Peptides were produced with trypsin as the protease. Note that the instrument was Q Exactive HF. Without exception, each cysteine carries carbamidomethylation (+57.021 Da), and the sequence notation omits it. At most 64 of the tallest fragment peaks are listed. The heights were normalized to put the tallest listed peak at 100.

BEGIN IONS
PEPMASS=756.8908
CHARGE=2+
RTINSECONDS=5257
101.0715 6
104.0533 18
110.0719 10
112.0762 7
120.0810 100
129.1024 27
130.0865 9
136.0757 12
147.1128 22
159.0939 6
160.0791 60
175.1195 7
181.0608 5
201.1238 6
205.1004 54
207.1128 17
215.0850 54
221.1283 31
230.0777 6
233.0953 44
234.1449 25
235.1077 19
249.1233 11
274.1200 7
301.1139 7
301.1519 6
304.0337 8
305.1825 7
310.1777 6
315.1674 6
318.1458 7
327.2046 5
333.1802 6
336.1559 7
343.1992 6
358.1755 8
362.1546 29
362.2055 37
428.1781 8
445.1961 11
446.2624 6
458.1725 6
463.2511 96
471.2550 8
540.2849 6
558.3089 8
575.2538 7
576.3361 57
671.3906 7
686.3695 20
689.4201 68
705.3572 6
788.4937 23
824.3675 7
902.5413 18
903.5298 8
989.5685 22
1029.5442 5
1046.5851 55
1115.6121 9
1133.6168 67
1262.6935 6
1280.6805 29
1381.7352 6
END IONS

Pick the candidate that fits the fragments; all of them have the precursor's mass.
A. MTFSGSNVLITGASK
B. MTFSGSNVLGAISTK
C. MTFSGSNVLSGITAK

Candidate A: MTFSGSNVLITGASK.

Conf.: 99%
Identified fragments:
104.0533,imm(M)
120.0810,imm(F)
129.1024,y(1)-H2O
130.0865,y(1)-NH3
147.1128,y(1)
205.1004,a(2)
207.1128,internal FS-CO
215.0850,b(2)-H2O
221.1283,internal TF-CO
233.0953,b(2)
234.1449,y(2)
235.1077,internal FS
249.1233,internal TF
301.1519,internal SNV
305.1825,y(3)
318.1458,internal TFS-H2O
327.2046,internal NVL
336.1559,internal TFS
343.1992,internal ITGA
358.1755,internal GSNV
362.1546,b(3)-H2O
362.2055,y(4)
463.2511,y(5)
558.3089,y(12)-H2O²⁺
576.3361,y(6)
689.4201,y(7)
788.4937,y(8)
824.3675,b(8)
902.5413,y(9)
989.5685,y(10)
1046.5851,y(11)
1115.6121,y(12)-H2O
1133.6168,y(12)
1280.6805,y(13)
1381.7352,y(14)